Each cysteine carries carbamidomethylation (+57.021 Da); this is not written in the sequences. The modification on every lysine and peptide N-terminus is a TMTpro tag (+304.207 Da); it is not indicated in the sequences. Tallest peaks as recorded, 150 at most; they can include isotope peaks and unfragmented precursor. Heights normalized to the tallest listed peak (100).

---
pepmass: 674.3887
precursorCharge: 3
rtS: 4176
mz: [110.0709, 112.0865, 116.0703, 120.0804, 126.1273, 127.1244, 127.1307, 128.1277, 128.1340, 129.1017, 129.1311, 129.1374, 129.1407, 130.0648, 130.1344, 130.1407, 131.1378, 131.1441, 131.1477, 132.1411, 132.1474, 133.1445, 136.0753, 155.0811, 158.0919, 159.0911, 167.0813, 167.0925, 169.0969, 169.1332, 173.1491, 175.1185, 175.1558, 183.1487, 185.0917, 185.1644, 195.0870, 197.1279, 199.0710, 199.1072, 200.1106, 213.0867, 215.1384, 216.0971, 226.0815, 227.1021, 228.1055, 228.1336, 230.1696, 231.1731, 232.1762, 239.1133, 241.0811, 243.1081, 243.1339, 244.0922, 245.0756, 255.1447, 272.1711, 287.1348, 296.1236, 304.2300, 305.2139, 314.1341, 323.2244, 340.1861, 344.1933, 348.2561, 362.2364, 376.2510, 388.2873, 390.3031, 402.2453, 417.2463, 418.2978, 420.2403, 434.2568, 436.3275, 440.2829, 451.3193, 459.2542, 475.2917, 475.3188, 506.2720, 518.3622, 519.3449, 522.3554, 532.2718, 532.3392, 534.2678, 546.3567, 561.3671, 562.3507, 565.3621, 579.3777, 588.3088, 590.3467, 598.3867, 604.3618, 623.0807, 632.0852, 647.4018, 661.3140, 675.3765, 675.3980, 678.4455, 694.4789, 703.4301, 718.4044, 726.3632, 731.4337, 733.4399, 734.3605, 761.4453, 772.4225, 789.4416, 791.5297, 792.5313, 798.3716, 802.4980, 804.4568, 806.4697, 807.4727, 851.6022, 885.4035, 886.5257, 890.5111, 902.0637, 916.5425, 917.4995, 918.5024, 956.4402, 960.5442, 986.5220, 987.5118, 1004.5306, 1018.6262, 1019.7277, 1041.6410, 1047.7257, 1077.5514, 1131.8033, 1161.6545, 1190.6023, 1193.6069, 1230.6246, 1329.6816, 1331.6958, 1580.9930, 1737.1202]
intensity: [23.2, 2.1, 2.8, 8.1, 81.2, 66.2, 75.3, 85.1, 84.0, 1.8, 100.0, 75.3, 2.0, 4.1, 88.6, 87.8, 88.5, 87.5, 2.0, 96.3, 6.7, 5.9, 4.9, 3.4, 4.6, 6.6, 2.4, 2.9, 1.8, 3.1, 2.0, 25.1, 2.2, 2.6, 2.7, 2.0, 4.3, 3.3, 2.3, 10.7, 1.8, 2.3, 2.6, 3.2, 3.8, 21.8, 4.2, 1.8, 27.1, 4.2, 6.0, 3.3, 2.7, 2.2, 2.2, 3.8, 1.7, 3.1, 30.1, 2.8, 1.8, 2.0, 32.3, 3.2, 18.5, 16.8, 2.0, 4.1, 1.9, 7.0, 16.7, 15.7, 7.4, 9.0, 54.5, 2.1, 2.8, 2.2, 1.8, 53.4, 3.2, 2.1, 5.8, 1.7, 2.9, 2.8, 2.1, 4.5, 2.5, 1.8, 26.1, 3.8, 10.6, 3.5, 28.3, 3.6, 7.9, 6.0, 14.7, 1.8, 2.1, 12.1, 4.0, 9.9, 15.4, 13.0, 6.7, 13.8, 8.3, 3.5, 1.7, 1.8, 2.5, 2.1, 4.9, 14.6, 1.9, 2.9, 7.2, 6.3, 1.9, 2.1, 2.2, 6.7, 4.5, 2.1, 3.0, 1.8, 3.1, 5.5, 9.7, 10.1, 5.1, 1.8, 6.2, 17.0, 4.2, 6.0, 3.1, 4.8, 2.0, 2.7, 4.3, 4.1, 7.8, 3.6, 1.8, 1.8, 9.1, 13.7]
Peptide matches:
- LQENQSPELVQK (high, 99%)
Modifications: only the fixed ones
Chemical formula: C76[13C]14H151N19[15N]4O28
Monoisotopic mass: 2020.1450 Da
Bond coverage: 9 of 11
From protein: Protein OS-9 (Os9, Q8K2C7)
Species: Mus musculus
Precursor neutral mass: 2020.144 Da
Labelled peaks: {"129.1311": "tag reporter", "132.1411": "tag reporter", "130.1344": "tag reporter", "131.1378": "tag reporter", "130.1407": "tag reporter", "131.1441": "tag reporter", "128.1277": "tag reporter", "128.1340": "tag reporter", "126.1273": "tag reporter", "129.1374": "tag reporter", "127.1307": "tag reporter", "127.1244": "tag reporter", "418.2978": "b1+", "451.3193": "y1+", "305.2139": "tag ion", "579.3777": "y2+", "546.3567": "b2+", "1004.5306": "b6+", "340.1861": "PEL internal", "390.3031": "a1+", "789.4416": "b4+", "678.4455": "y3+", "647.4018": "a3+", "562.3507": "y2-NH3+", "132.1474": "tag reporter", "987.5118": "b6-NH3+", "133.1445": "tag reporter", "917.4995": "b5+", "561.3671": "y2-H2O+", "1230.6246": "b8+", "314.1341": "SPE internal", "518.3622": "a2+", "761.4453": "a4+", "131.1477": "tag reporter", "129.1407": "tag reporter", "791.5297": "y4+", "296.1236": "SPE-H2O internal", "986.5220": "b6-H2O+"}
Probably co-isolated: LGEVVNTHGPVEPDKDNIR, charge 4, m/z 675.13; its peaks: y1+ 175.1185, y3+ 402.2453, b2+ 475.3188, b3+ 604.3618, b4+ 703.4301, b5+ 802.4980, b6+ 916.5425, y7+ 1161.6545

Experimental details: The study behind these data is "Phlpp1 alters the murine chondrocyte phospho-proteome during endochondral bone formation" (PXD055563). The sample was prepared from Mus musculus. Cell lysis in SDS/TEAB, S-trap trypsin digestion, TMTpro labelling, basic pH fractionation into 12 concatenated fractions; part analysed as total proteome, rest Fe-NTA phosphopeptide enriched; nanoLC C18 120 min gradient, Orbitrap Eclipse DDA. Recorded for this sample: material: chondrocytes; extract: total protein (unenriched); fraction: 01. Proteins were digested with trypsin.